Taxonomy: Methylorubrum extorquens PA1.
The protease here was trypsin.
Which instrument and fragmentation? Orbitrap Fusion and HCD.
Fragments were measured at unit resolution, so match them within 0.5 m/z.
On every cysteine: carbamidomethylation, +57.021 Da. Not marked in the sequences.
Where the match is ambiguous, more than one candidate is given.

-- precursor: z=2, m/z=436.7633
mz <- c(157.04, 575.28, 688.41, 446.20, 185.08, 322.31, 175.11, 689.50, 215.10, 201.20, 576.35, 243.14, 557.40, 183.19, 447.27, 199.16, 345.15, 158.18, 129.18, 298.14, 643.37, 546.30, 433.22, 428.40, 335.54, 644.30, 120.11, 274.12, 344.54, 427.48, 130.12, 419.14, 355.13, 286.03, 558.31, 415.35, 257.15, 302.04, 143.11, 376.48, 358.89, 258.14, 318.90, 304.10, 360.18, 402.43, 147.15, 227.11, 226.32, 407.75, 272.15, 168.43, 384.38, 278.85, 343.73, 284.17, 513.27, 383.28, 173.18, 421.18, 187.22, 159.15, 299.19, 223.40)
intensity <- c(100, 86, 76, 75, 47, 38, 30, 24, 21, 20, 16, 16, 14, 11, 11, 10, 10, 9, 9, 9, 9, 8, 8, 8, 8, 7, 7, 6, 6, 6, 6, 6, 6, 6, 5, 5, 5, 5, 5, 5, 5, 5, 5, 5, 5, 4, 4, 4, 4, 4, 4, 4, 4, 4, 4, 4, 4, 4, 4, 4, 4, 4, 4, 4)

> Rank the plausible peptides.
* ALIETAVR (secure)

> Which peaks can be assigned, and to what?
157.04 is a(2); 175.11 is y(1); 185.08 is b(2); 257.15 is y(2)-NH3; 274.12 is y(2); 298.14 is b(3); 345.15 is y(3); 446.20 is y(4); 447.27 is y(4) 13C; 575.28 is y(5); 576.35 is y(5) 13C; 688.41 is y(6); 689.50 is y(6) 13C

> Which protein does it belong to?
UDP-glucose 4-epimerase (galE, A0AAX3WCP4), residues 100 to 107 (shared; other genes: 1).

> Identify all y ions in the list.
y1, y2, y3, y4, y5 and y6.